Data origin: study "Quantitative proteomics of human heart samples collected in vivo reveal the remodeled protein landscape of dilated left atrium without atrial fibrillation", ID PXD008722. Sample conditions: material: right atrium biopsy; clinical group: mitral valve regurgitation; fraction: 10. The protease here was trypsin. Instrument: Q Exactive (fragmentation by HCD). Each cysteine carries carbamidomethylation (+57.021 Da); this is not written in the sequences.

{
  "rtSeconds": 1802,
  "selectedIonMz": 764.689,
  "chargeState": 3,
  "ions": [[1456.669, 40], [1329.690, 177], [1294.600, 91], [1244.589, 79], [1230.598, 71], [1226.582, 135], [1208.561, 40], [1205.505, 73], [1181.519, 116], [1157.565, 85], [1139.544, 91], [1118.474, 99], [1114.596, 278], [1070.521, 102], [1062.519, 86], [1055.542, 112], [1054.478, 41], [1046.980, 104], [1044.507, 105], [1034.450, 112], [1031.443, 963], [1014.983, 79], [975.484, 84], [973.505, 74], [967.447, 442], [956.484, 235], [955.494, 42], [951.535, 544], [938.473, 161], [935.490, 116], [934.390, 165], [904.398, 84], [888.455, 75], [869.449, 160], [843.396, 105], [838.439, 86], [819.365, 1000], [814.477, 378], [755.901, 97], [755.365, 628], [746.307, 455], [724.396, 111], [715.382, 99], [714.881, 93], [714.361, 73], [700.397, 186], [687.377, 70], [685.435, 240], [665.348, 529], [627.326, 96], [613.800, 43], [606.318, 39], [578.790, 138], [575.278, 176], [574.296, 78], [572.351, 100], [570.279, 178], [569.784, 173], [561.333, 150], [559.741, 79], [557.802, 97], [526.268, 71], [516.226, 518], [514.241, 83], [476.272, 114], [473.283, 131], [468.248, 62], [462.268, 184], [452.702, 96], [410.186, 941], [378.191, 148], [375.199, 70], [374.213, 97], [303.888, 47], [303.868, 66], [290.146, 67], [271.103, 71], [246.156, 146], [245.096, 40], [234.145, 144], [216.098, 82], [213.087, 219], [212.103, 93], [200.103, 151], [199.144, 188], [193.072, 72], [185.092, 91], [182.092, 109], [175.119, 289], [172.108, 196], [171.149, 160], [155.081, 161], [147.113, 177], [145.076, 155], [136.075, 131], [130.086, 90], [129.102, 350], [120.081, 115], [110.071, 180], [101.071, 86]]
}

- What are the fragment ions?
  175.119 y1
375.199 y3
575.278 y5
819.365 y7
410.186 y7++
934.390 y8
1031.443 y9
516.226 y9++
1118.474 y10
559.741 y10++
1205.505 y11
1046.980 y19++
200.103 b2
973.505 b9
755.365 y7-CH4SO
967.447 y9-CH4SO
1054.478 y10-CH4SO
1014.983 y19-CH4SO++
182.092 b2-H2O
514.241 b5-NH3
627.326 b6-NH3
378.191 b7-H2O++
869.449 b8-NH3
955.494 b9-H2O
956.484 b9-NH3
1070.521 b10-NH3
1157.565 b11-NH3
578.790 b11-H2O++
1244.589 b12-NH3
1456.669 b14-NH3
101.071 a1
172.108 a2
574.296 int. PPHIE
687.377 int. PPHIEL
110.071 imm(H)

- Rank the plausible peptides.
  QAPPHIELSNSSPDPM[Oxidation]AEAER
Conf.: very strong, 99%